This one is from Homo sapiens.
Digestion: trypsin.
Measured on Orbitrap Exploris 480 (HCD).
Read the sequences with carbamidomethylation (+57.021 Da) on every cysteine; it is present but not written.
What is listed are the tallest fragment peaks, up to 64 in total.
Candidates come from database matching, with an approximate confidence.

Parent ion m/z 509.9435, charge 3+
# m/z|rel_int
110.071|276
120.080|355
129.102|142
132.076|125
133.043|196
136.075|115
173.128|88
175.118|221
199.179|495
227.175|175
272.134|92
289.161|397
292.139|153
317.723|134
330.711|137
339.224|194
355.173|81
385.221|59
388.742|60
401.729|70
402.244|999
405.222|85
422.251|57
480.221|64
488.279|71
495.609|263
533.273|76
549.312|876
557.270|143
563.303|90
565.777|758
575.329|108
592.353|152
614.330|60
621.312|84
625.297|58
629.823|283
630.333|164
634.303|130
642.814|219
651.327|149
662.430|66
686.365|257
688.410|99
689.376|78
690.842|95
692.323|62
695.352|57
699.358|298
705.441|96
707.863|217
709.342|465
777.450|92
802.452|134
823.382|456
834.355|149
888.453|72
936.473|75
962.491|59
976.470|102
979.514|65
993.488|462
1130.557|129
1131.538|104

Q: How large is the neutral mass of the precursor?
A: Mass (neutral) 1526.809 Da, computed as (m/z − 1.00728) × 3.

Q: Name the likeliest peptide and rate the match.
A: ILK[+43.0058]HGINCFINR (prob. 90%)

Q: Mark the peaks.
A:
| m/z | ion |
|---|---|
| 110.071 | imm(H) |
| 120.080 | imm(F) |
| 133.043 | imm(C(cam)) |
| 175.118 | y1 |
| 199.179 | a2 |
| 227.175 | b2 |
| 272.134 | y2-NH3 |
| 289.161 | y2 |
| 355.173 | y5²⁺ |
| 385.221 | y3-NH3 |
| 401.729 | b7-NH3²⁺ |
| 402.244 | y3 |
| 422.251 | internal LK[+43.0058]H |
| 549.312 | y4 |
| 557.270 | y9-NH3²⁺ |
| 565.777 | y9²⁺ |
| 575.329 | b5-NH3 |
| 592.353 | b5 |
| 642.814 | y10-NH3²⁺ |
| 651.327 | y10²⁺ |
| 688.410 | b6-NH3 |
| 692.323 | y5-NH3 |
| 699.358 | y11-NH3²⁺ |
| 705.441 | b6 |
| 707.863 | y11²⁺ |
| 709.342 | y5 |
| 802.452 | b7-NH3 |
| 823.382 | y6 |
| 936.473 | y7 |
| 962.491 | b8-NH3 |
| 976.470 | y8-NH3 |
| 979.514 | b8 |
| 993.488 | y8 |
| 1130.557 | y9 |

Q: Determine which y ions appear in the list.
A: y1, y2, y3, y4, y5, y6, y7, y8, y9, y10 and y11.

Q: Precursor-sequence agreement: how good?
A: Theoretical m/z = 509.9453, thus error = -3.5 ppm.

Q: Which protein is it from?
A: T-complex protein 1 subunit beta (CCT2, P78371), residues 282 to 293.

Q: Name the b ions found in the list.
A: b2, b5, b6 and b8.